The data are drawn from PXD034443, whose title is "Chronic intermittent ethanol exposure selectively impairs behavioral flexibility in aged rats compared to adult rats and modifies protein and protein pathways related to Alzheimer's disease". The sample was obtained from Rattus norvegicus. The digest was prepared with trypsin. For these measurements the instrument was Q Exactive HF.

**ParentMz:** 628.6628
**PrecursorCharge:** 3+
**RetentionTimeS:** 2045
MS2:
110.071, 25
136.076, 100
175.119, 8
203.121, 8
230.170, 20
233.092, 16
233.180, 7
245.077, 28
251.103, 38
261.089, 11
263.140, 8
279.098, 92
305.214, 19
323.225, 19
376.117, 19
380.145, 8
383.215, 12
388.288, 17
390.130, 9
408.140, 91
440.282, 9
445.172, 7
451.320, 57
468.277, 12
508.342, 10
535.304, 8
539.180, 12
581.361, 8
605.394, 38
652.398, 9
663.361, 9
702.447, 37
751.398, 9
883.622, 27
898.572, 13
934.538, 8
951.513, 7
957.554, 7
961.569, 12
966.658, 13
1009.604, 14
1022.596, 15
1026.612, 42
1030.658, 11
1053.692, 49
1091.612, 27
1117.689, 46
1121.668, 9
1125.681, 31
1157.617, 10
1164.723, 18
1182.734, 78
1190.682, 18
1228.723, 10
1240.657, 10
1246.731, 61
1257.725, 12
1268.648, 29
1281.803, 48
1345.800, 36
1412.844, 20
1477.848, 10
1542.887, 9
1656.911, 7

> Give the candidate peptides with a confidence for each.
YDEMVESM[+15.9949]K[+304.2071]K[+304.2071] [0.99]

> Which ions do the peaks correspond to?
immonium Y	136.076
DE internal	245.077
a2	251.103
b2-H2O	261.089
b2	279.098
whole tag	305.214
DEM internal	376.117
a3	380.145
b3-H2O	390.130
b3	408.140
y1	451.320
b4	539.180
y2	883.622
y3-CH4SO	966.658
y3	1030.658
y4-CH4SO	1053.692
y4	1117.689
y5-CH4SO	1182.734
y5-H2O	1228.723
y5	1246.731
y6-CH4SO	1281.803
y6	1345.800
y7-CH4SO	1412.844
y9-CH4SO	1656.911

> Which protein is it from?
14-3-3 protein epsilon (Ywhae, P62260), residues 20 to 29.

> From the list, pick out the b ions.
b2, b3 and b4.

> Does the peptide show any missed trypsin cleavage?
The chain stayed uncut after K9, which makes 1.

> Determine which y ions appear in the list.
y1, y2, y3, y4, y5 and y6.